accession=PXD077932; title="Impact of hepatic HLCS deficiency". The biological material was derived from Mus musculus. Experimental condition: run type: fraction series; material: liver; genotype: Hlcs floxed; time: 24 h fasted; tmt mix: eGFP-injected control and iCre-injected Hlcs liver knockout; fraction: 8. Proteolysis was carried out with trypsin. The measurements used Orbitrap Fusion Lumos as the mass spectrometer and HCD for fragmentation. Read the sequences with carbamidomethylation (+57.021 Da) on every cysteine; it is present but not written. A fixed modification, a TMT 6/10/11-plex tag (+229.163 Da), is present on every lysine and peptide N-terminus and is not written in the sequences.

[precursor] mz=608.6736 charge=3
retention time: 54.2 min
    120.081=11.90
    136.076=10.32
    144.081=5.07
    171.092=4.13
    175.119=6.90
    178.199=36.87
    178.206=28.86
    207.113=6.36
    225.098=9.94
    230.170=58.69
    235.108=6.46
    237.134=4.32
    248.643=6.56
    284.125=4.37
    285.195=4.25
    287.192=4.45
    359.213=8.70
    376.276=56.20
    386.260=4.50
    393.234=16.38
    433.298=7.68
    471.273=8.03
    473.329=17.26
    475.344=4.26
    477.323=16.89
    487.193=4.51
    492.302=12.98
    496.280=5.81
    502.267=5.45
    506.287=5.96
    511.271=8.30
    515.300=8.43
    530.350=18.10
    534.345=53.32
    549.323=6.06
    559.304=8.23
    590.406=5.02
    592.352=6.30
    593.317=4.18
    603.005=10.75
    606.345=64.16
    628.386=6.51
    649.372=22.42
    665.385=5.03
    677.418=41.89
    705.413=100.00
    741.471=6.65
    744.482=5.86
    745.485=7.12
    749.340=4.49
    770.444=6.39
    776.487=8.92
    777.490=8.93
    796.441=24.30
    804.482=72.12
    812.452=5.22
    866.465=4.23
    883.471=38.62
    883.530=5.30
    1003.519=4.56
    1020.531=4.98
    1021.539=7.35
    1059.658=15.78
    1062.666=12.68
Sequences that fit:
1) YVGGVVHSFDGTK - 99%
Modifications: only the fixed ones | Formula: C78[13C]8H132N18[15N]2O23 | Precursor mass error: +0.4 ppm | Backbone bonds with an ion: 12 of 12 | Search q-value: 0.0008 | Protein: Deoxyribonuclease TATDN1 (Tatdn1, Q6P8M1) | Protein's organism: Mus musculus | Order not fixed by the main ion series: none
Peak labels:
    120.081=11.90 [imm. F]
    136.076=10.32 [imm. Y]
    144.081=5.07 [unassigned]
    171.092=4.13 [unassigned]
    175.119=6.90 [unassigned]
    178.199=36.87 [unassigned]
    178.206=28.86 [unassigned]
    207.113=6.36 [internal SF-CO]
    225.098=9.94 [internal HS]
    230.170=58.69 [tag ion]
    235.108=6.46 [internal SF]
    237.134=4.32 [internal VH]
    248.643=6.56 [unassigned]
    284.125=4.37 [unassigned]
    285.195=4.25 [unassigned]
    287.192=4.45 [unassigned]
    359.213=8.70 [unassigned]
    376.276=56.20 [y1]
    386.260=4.50 [unassigned]
    393.234=16.38 [b1]
    433.298=7.68 [unassigned]
    471.273=8.03 [b7++]
    473.329=17.26 [unassigned]
    475.344=4.26 [unassigned]
    477.323=16.89 [y2]
    487.193=4.51 [internal HSFD]
    492.302=12.98 [b2]
    496.280=5.81 [unassigned]
    502.267=5.45 [unassigned]
    506.287=5.96 [unassigned]
    511.271=8.30 [unassigned]
    515.300=8.43 [unassigned]
    530.350=18.10 [unassigned]
    534.345=53.32 [y3]
    549.323=6.06 [b3]
    559.304=8.23 [unassigned]
    590.406=5.02 [unassigned]
    592.352=6.30 [unassigned]
    593.317=4.18 [unassigned]
    603.005=10.75 [unassigned]
    606.345=64.16 [b4]
    628.386=6.51 [unassigned]
    649.372=22.42 [y4]
    665.385=5.03 [unassigned]
    677.418=41.89 [a5]
    705.413=100.00 [b5]
    741.471=6.65 [unassigned]
    744.482=5.86 [unassigned]
    745.485=7.12 [unassigned]
    749.340=4.49 [unassigned]
    770.444=6.39 [unassigned]
    776.487=8.92 [a6]
    777.490=8.93 [a6 isotope]
    796.441=24.30 [y5]
    804.482=72.12 [b6]
    812.452=5.22 [unassigned]
    866.465=4.23 [unassigned]
    883.471=38.62 [y6]
    883.530=5.30 [unassigned]
    1003.519=4.56 [unassigned]
    1020.531=4.98 [y7]
    1021.539=7.35 [unassigned]
    1059.658=15.78 [unassigned]
    1062.666=12.68 [unassigned]